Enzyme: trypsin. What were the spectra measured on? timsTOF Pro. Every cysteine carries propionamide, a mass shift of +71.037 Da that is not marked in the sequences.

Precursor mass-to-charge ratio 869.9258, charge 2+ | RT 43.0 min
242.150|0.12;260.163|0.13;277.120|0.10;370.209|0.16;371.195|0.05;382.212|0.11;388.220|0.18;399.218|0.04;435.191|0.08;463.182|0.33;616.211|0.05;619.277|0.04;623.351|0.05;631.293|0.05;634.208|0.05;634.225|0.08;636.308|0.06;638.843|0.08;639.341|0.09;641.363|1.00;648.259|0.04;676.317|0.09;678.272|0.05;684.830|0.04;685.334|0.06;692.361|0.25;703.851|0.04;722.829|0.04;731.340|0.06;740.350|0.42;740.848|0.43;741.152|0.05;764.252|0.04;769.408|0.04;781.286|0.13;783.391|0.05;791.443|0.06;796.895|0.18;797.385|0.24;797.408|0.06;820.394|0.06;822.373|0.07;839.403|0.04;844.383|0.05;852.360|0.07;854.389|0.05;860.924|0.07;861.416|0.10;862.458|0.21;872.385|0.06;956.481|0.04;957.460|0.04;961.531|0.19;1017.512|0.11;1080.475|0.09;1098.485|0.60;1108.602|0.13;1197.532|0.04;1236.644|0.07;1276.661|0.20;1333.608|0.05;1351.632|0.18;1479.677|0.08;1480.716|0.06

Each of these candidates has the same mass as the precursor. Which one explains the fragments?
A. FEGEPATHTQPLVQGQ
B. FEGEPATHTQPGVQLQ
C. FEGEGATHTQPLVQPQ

B = FEGEPATHTQPGVQLQ. Matched b and y ions: 9 for A, 15 for B and 5 for C.

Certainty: 99%
Peak assignments: y2-H2O at 242.150, y2 at 260.163, b2 at 277.120, y3-H2O at 370.209, y3-NH3 at 371.195, int. QPGV at 382.212, y3 at 388.220, b8²⁺ at 435.191, b4 at 463.182, int. PATHTQ at 636.308, y12²⁺ at 638.843, y12²⁺ M+1 at 639.341, y6 at 641.363, b13²⁺ at 676.317, b14-H2O²⁺ at 731.340, b14²⁺ at 740.350, b14²⁺ M+1 at 740.848, y7 at 769.408, b15²⁺ at 796.895, parent-H2O²⁺ at 860.924, parent-NH3²⁺ at 861.416, b10-H2O at 1080.475, b10 at 1098.485, y12 at 1276.661, b13-H2O at 1333.608, b13 at 1351.632, b14 at 1479.677